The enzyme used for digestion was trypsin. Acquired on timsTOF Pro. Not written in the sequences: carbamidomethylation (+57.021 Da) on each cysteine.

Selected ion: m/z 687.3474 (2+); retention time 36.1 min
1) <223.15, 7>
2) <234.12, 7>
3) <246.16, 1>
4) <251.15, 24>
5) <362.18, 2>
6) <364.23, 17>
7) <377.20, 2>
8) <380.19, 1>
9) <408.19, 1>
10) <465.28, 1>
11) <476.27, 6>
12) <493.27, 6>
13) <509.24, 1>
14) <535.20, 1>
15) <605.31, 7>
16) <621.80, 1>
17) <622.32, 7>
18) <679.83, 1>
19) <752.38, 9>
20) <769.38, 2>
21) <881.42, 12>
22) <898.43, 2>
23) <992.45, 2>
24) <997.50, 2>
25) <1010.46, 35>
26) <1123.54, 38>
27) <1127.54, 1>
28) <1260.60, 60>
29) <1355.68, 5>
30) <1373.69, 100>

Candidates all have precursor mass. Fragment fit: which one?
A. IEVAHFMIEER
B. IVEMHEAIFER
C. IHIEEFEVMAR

Option C. Looking at matched b and y ions, we get 1 for A, 1 for B and 16 for C.

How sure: 99%
What each peak is:
ion	m/z
y2	246.16
y3	377.20
y4	476.27
y5	605.31
y6	752.38
y7	881.42
y8	1010.46
y9	1123.54
y10	1260.60
b2	251.15
b3	364.23
b4	493.27
b5	622.32
b6	769.38
b7	898.43
b8	997.50
y8-H2O	992.45
y10-H2O++	621.80
a2	223.15
a4	465.28
precursor	1373.69
int HIE-H2O	362.18
int HIE	380.19
int HIEE	509.24
int EEFE	535.20